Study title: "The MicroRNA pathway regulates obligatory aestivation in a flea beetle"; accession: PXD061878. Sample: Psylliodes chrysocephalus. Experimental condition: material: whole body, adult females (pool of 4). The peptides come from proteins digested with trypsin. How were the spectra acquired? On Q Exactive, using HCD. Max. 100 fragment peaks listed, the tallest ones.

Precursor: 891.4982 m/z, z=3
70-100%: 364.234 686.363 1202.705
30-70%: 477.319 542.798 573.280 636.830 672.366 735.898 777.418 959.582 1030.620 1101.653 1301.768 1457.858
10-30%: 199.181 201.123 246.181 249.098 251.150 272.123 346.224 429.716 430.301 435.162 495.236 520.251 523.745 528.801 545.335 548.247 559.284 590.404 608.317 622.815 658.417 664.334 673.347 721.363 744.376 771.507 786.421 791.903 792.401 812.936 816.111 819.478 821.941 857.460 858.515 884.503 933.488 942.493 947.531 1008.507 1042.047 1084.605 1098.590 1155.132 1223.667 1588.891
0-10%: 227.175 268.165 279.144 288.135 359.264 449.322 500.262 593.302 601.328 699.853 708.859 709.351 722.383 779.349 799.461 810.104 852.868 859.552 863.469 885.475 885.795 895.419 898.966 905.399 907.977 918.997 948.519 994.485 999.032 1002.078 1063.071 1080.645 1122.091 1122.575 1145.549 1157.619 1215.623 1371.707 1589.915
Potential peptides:
* IIHLLNDQHMGVVTAATSLIDALVK - almost certain, 99%
Molecular formula: C119H202N32O35S
Calculated mass: 2671.4731 Da
Error: -0.1 ppm
Share of listed intensity explained: 69%
Cleavages seen: 21 of 24
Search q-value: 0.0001
Order taken from the database: N6-D7, V24-K25
What each peak is: 199.181 is a(2), 201.123 is internal-VT, 227.175 is b(2), 246.181 is y(2), 251.150 is internal-IH, 346.224 is b(3)-H2O, 359.264 is y(3), 364.234 is b(3), 430.301 is y(4), 449.322 is a(4), 477.319 is b(4), 542.798 is b(9) 2+, 545.335 is y(5), 590.404 is b(5), 608.317 is b(10) 2+, 636.830 is b(11) 2+, 658.417 is y(6), 686.363 is b(12) 2+, 735.898 is b(13) 2+, 771.507 is y(7), 777.418 is b(14)-H2O 2+, 786.421 is b(14) 2+, 812.936 is b(15)-H2O 2+, 816.111 is y(23) 3+, 819.478 is b(7), 821.941 is b(15) 2+, 857.460 is b(16) 2+, 858.515 is y(8), 863.469 is y(17) 2+, 898.966 is b(17)-H2O 2+, 907.977 is b(17) 2+, 918.997 is y(18)-NH3 2+, 942.493 is b(18)-H2O 2+, 947.531 is b(8), 959.582 is y(9), 999.032 is b(19)-H2O 2+, 1030.620 is y(10), 1042.047 is y(20) 2+, 1084.605 is b(9), 1098.590 is y(21) 2+, 1101.653 is y(11), 1122.091 is b(21) 2+, 1155.132 is y(22) 2+, 1157.619 is b(22) 2+, 1202.705 is y(12), 1215.623 is b(10), 1223.667 is y(23) 2+, 1301.768 is y(13), 1371.707 is b(12), 1457.858 is y(15), 1588.891 is y(16)